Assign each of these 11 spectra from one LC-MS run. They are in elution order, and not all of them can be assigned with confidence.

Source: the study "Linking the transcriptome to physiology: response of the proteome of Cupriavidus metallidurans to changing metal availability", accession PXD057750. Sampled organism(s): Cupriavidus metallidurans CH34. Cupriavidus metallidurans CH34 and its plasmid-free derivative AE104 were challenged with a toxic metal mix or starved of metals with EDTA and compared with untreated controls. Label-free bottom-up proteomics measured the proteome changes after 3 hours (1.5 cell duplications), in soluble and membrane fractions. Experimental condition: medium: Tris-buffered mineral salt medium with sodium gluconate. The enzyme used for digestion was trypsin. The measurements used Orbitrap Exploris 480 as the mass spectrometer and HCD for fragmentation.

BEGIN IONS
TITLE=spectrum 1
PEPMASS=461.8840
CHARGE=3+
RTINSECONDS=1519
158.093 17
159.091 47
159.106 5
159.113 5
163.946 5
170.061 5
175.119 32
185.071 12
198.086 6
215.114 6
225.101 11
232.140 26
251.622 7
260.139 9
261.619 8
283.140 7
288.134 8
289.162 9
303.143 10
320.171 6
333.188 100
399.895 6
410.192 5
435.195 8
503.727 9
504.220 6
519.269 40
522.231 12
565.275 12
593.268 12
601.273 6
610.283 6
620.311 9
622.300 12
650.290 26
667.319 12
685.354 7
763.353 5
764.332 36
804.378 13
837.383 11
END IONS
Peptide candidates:
- YRDSAGNTWTGR (99%)
Intensity explained: 73% | Backbone bonds with an ion: 10 of 11
Peak labels: y1 (175.12); y2 (232.14); y3 (333.19); y4 (519.27); y4²⁺ (260.14); y5 (620.31); b2 (320.17); b3 (435.20); b4 (522.23); b4²⁺ (261.62); b5 (593.27); b6 (650.29); b7 (764.33); y1-NH3 (158.09); y2-NH3 (215.11); y4-NH3²⁺ (251.62); b2-NH3 (303.14); b4-H2O (504.22); b5-H2O²⁺ (288.13); a5 (565.28); imm W (159.09)

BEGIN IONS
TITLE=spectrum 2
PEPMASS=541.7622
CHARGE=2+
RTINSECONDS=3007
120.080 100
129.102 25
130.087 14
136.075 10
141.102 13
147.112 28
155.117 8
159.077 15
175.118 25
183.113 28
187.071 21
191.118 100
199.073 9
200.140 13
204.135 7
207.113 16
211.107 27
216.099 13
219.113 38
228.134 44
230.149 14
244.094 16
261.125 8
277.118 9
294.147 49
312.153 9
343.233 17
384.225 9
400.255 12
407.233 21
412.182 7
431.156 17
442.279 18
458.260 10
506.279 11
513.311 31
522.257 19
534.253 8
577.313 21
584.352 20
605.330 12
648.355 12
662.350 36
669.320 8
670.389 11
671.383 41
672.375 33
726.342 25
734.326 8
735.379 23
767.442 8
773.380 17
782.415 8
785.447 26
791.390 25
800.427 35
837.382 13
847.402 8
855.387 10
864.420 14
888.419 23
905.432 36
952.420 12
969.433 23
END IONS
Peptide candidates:
- INEGFDLM(+15.99)K (99%)
Intensity explained: 44% | Backbone bonds with an ion: 8 of 8
Peak labels: y1 (147.11); y2 (294.15); y3 (407.23); y4 (522.26); y5 (669.32); y6 (726.34); y7 (855.39); y8 (969.43); b2 (228.13); y1-H2O (129.10); y1-NH3 (130.09); y2-CH4SO (230.15); y2-NH3 (277.12); y3-CH4SO (343.23); y4-CH4SO (458.26); y5-CH4SO (605.33); y6-CH4SO (662.35); y7-CH4SO (791.39); y7-H2O (837.38); y8-CH4SO (905.43); y8-NH3 (952.42); b2-NH3 (211.11); a2 (200.14); imm F (120.08)

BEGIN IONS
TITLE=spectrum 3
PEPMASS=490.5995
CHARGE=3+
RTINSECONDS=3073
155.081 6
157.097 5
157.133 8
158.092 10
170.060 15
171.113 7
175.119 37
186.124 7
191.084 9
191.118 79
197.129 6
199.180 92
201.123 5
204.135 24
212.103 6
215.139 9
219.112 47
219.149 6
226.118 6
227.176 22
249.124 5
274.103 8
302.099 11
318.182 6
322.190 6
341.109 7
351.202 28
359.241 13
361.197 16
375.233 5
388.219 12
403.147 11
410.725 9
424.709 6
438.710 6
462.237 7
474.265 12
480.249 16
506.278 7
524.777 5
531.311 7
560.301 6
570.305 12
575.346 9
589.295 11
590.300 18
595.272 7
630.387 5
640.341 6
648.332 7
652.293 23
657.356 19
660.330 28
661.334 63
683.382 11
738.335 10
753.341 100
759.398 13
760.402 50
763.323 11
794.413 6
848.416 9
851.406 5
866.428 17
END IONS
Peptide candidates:
- RGINELHVEAGFK (90%)
Intensity explained: 9% | Backbone bonds with an ion: 6 of 12
Peak labels: y3 (351.20); y12²⁺ (657.36); b5 (570.31); b6 (683.38); b7²⁺ (410.73); b9²⁺ (524.78); b10²⁺ (560.30); y12-H2O²⁺ (648.33)

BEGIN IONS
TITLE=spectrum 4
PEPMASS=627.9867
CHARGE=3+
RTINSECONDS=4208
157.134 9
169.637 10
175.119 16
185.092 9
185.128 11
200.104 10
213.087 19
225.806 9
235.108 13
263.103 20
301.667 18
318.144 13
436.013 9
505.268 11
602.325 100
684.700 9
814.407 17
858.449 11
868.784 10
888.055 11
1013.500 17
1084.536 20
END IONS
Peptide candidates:
- FDTLALHAGAAPDPTTGAR (90%)
Intensity explained: 78% | Backbone bonds with an ion: 7 of 18
Peak labels: y1 (175.12); y5 (505.27); y6 (602.33); y6²⁺ (301.67); y8 (814.41); y11 (1013.50); y12 (1084.54); b2 (263.10); a2 (235.11); int LA-CO (157.13); int PD-CO (185.09); int LA (185.13); int AGA (200.10); int PD (213.09)

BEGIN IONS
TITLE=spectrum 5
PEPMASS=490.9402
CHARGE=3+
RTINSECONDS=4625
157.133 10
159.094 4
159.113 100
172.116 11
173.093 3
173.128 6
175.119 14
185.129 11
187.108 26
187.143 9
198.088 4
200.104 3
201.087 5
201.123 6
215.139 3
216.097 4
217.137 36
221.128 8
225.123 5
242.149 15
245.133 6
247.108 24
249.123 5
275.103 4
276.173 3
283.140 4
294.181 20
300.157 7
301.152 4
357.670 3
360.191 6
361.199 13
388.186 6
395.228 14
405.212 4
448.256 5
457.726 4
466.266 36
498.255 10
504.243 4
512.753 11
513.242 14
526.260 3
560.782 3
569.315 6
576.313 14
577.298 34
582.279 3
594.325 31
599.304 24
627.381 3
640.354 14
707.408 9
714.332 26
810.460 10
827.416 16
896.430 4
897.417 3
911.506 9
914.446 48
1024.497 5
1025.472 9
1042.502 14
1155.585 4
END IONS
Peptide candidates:
- IAEVFTGIAGSHIR (90%)
Intensity explained: 11% | Backbone bonds with an ion: 6 of 13
Peak labels: y1 (175.12); y5 (569.32); y6 (640.35); y8 (810.46); y9 (911.51); b2 (185.13); b4-H2O (395.23); a2 (157.13)
Likely interfering peptide: SVMLQSIDTHWR, 3+, precursor 491.58. Ions: b2 (187.11); y2 (361.20); y3 (498.26); y4 (599.30); y5 (714.33); y6 (827.42); y7 (914.45); y8 (1042.50); y9 (1155.59)

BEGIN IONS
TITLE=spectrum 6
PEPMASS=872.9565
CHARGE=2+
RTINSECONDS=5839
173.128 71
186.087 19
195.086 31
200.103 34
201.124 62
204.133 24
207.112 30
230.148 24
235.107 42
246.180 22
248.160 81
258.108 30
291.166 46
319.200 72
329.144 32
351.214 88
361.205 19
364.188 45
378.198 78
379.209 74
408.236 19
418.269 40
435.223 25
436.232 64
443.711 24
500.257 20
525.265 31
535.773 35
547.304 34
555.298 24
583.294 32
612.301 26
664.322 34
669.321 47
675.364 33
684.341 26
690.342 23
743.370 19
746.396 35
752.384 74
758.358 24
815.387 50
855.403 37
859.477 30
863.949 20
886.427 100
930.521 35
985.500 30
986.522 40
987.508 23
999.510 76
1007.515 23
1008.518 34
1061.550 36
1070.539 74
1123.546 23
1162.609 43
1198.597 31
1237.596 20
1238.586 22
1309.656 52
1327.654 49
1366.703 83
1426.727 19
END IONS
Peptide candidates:
- AGLHGFTMALAQEVATK (99%)
Intensity explained: 66% | Backbone bonds with an ion: 13 of 16
Peak labels: y2 (248.16); y3 (319.20); y4 (418.27); y5 (547.30); y6 (675.36); y7 (746.40); y8 (859.48); y9 (930.52); y10 (1061.55); y11 (1162.61); y12 (1309.66); y13 (1366.70); y14²⁺ (752.38); b4 (379.21); b5 (436.23); b6 (583.29); b7 (684.34); b8 (815.39); b9 (886.43); b9²⁺ (443.71); b10 (999.51); b10²⁺ (500.26); b11 (1070.54); b11²⁺ (535.77); b12 (1198.60); b13 (1327.65); b13²⁺ (664.32); b14 (1426.73); y2-H2O (230.15); y14-H2O²⁺ (743.37); b4-H2O (361.21); a4 (351.21); a5 (408.24); a6 (555.30); prec-H2O²⁺ (863.95); int HG (195.09); int AQ (200.10); int QE (258.11); int AQE (329.14)

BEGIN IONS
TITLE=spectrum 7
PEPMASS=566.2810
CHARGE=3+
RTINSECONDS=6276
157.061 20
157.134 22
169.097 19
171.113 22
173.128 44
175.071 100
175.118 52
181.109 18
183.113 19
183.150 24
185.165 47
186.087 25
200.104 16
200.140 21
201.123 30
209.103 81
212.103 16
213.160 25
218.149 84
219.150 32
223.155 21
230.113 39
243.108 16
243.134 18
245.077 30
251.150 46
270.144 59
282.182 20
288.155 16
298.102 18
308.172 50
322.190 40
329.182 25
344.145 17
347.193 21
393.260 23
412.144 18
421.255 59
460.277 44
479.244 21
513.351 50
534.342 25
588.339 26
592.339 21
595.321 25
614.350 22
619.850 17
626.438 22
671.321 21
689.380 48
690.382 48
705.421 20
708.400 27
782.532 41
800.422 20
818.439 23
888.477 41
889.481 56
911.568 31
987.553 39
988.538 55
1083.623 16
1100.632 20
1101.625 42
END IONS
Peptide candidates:
- DEVFSADEVLLSSASK (90%)
Intensity explained: 6% | Backbone bonds with an ion: 5 of 15
Peak labels: y5 (479.24); y6 (592.34); y7 (705.42); b2 (245.08); b3 (344.15); y3-NH3 (288.16)
Likely interfering peptide: SSLVAHLVAQTQLEAK, 3+, precursor 565.65. Ions: b2 (175.07); y2 (218.15); y3 (347.19); y4 (460.28); y5 (588.34); b6 (595.32); y6 (689.38); b7 (708.40); y8 (888.48); y9 (987.55); y10 (1100.63)

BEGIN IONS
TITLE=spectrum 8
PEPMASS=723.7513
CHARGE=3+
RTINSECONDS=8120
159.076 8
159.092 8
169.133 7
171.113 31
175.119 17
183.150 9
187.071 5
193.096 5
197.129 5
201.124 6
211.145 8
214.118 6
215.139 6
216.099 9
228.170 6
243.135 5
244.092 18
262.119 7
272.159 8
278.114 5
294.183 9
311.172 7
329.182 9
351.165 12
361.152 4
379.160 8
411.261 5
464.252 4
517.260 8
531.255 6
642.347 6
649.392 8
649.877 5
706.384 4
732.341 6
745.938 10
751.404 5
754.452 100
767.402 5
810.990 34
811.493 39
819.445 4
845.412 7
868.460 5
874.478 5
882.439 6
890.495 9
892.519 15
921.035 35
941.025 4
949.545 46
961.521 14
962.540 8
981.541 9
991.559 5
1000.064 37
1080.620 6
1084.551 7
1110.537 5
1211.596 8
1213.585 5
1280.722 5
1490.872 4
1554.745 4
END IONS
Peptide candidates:
- GITGGYLPLSLVLSRPEIQR (90%)
Intensity explained: 72% | Backbone bonds with an ion: 9 of 19
Peak labels: y1 (175.12); y5 (642.35); y11²⁺ (649.39); y13²⁺ (754.45); y14²⁺ (810.99); y15²⁺ (892.52); y16²⁺ (921.04); y17²⁺ (949.55); y18²⁺ (1000.06); b2 (171.11); b3 (272.16); b4 (329.18); y7-NH3 (868.46); y8-NH3 (981.54); y9-NH3 (1080.62); y11-NH3 (1280.72); y13-NH3 (1490.87); y13-NH3²⁺ (745.94); y17-NH3²⁺ (941.03); y18-NH3²⁺ (991.56); b4-H2O (311.17); b6-H2O (531.26); int TG (159.08); int LP-CO (183.15); int IT-H2O (197.13); int LS (201.12); int LP (211.15); int IT (215.14); int TGG (216.10); int EI (243.14); int GGY (278.11); int TGGY (379.16); int LPLS (411.26); y14²⁺ isotope (811.49)

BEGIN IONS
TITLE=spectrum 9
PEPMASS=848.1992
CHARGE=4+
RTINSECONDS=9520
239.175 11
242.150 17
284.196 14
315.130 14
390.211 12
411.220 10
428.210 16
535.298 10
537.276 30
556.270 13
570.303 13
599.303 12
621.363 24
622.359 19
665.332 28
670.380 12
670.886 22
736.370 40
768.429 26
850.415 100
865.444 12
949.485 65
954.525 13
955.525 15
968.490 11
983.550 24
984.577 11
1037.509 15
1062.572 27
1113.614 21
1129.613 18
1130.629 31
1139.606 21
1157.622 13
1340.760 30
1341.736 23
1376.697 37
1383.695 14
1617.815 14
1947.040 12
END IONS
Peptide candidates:
- GLLGSTGNATLTALSSSQLGALGEQLVNAQFSQR (90%)
Intensity explained: 55% | Backbone bonds with an ion: 11 of 33
Peak labels: y3 (390.21); y4 (537.28); y5 (665.33); y6 (736.37); y7 (850.42); y8 (949.49); y9 (1062.57); y12 (1376.70); y15 (1617.82); b3 (284.20); b13 (1157.62); b11-NH3 (968.49); b13-H2O (1139.61); a13 (1129.61); int QL (242.15); int GEQ (315.13); int LGEQ (428.21)

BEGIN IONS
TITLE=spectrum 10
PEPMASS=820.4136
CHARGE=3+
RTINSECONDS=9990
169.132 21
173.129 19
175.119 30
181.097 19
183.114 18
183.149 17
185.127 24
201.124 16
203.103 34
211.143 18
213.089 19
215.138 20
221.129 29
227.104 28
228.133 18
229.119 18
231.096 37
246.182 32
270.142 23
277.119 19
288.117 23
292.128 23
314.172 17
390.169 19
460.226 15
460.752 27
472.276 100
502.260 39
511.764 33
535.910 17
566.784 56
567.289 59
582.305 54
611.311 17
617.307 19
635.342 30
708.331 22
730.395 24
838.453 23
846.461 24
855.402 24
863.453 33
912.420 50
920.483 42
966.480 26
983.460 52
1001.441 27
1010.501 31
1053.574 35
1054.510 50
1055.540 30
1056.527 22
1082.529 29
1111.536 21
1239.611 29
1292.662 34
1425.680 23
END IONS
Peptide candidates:
- HNLLDDIVTEAALAAGTGDYPFR (90%)
Intensity explained: 34% | Backbone bonds with an ion: 10 of 22
Peak labels: y1 (175.12); y4 (582.31); y7 (855.40); y8 (912.42); y9 (983.46); y10 (1054.51); b6 (708.33); b8 (920.48); b8²⁺ (460.75); b11²⁺ (611.31); b12 (1292.66); b9-H2O²⁺ (502.26); b10-H2O²⁺ (566.78); b10-H2O²⁺ isotope (567.29)
Likely interfering peptide: TEGVADDELAFEATFEVYPEVK, 3+, precursor 820.39. Ions: b2 (231.10); y2 (246.18); b3 (288.12); y4 (472.28); y5 (635.34); y7 (863.45); b10 (1001.44)

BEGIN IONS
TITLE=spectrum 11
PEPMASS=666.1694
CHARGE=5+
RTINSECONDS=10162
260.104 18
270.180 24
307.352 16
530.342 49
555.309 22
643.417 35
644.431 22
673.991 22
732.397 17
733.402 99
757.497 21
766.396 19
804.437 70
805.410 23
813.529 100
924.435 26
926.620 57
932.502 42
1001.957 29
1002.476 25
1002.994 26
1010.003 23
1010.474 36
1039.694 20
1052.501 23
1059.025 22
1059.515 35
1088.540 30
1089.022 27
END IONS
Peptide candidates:
- ATDDYVHDHPWRAVGVAAGVGLLIGLLLNRK (60%)
- something else (40%)
Peak labels: y4 (530.34); y5 (643.42); y7 (813.53); y8 (926.62); y9 (1039.69); b20²⁺ (1059.52); int VGL (270.18)